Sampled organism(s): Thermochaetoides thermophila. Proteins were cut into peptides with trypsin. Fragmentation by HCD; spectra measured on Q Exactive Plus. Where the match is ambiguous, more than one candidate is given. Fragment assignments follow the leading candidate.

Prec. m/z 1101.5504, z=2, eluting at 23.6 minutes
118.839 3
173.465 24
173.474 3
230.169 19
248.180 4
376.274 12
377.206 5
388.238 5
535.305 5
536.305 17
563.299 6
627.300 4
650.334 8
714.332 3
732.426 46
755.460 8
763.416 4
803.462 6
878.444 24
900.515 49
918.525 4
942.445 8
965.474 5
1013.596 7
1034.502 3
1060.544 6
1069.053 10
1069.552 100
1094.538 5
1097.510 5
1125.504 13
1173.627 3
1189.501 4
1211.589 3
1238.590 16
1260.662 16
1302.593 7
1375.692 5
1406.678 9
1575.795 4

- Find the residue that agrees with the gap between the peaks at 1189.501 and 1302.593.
  Between the peaks lies a gap of 113.092, matching leucine or isoleucine (L/I), for which the residue mass is 113.084.

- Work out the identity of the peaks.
  376.274 (y1), 536.305 (y2), 732.426 (y4), 803.462 (y5), 900.515 (y6), 1013.596 (y7), 1173.627 (y8), 1260.662 (y9), 1375.692 (y10), 1575.795 (y12), 377.206 (b1), 627.300 (b3), 714.332 (b4), 942.445 (b6), 1189.501 (b8), 1302.593 (b9), 563.299 (b3-CH4SO), 650.334 (b4-CH4SO), 763.416 (b5-CH4SO), 878.444 (b6-CH4SO), 965.474 (b7-CH4SO), 1125.504 (b8-CH4SO), 1238.590 (b9-CH4SO), 1406.678 (b11-CH4SO), 1069.552 (precursor-CH4SO^2), 230.169 (cleaved tag)

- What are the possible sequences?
  #1 [TMT6plex]-M[Oxidation]SYSLDSC[Carbamidomethyl]LPAPVC[Carbamidomethyl]K[TMT6plex] (0.99)

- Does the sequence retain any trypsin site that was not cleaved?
  No site was missed.